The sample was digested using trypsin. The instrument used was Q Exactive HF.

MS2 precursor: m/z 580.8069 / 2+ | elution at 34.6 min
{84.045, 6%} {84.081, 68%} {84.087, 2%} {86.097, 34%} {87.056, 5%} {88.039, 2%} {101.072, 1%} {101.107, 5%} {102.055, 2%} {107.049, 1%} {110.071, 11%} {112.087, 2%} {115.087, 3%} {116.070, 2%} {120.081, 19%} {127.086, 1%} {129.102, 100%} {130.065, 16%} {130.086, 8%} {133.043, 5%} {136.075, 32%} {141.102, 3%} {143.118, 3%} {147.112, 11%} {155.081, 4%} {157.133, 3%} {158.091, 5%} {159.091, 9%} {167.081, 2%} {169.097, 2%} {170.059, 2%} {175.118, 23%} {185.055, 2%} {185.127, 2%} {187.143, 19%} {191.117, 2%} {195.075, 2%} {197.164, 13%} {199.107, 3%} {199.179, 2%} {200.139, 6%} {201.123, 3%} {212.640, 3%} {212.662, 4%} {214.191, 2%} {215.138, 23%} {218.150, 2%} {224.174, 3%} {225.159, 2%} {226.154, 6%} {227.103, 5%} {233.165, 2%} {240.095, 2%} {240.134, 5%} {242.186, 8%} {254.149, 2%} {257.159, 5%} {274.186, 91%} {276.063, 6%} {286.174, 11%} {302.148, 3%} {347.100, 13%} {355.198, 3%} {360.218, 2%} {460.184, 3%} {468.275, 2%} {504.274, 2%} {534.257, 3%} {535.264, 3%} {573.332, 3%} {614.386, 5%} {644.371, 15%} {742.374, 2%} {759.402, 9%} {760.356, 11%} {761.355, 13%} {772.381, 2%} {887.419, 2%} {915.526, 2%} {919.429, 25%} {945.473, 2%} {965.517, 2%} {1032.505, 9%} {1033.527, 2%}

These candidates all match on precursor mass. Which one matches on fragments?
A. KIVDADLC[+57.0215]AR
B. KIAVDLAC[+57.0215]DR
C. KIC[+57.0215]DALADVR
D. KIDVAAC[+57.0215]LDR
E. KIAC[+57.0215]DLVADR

Choice C (KIC[+57.0215]DALADVR).

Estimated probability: 0.99
Matched peaks: 274.19 = y2, 84.08 = Imm-K-NH3, 86.10 = Imm-L/I, 919.43 = y8, 175.12 = y1, 644.37 = y6, 347.10 = C[+57.0215]DA internal, 1032.51 = y9, 759.40 = y7, 242.19 = b2, 101.11 = a1, 257.16 = y2-NH3, 158.09 = y1-NH3, 133.04 = Imm-C(cam), 224.17 = b2-H2O, 460.18 = IC[+57.0215]DA internal, 573.33 = y5, 225.16 = b2-NH3, 112.09 = Imm-R-NH3, 887.42 = b8, 88.04 = Imm-D, 214.19 = a2, 742.37 = y7-NH3